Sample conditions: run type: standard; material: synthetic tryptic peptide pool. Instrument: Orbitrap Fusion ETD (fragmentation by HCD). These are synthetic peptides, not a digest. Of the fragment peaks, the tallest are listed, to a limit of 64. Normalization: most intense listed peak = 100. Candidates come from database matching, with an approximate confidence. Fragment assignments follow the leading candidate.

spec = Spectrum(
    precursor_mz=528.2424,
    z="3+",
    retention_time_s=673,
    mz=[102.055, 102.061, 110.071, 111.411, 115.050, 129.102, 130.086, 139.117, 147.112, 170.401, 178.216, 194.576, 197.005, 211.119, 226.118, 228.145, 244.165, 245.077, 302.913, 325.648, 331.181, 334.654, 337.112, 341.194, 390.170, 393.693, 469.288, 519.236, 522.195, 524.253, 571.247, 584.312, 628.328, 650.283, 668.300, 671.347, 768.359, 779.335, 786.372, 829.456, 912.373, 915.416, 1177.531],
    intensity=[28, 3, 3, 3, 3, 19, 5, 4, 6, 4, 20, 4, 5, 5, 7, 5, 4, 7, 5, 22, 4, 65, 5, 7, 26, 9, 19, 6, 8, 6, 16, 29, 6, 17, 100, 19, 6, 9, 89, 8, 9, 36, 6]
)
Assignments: y1 +K 147.11, y3 +GH 341.19, y5 +DD 571.25, y6 +P 668.30, y6++ 334.65, y8 +DE 912.37, b2 +AR 228.15, b4 +IQ 469.29, b5 +D 584.31, b6 +S 671.35, b7 +D 786.37, b7++ 393.69, b8 +E 915.42, y1-H2O 129.10, y1-NH3 130.09, y6-H2O++ 325.65, y7-H2O 779.34, y7-H2O++ 390.17, b2-NH3 211.12, b7-H2O 768.36, DE internal 245.08, PDDGH internal 522.20, E immonium 102.06, H immonium 110.07
Best hit: ARIQDSDEPDDGHK
Confidence: 99%
Elemental formula: C63H99N21O27
Precursor mass error: +2.2 ppm
Cleavages seen: 9 of 13
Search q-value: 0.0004
Measured neutral mass: 1581.705 Da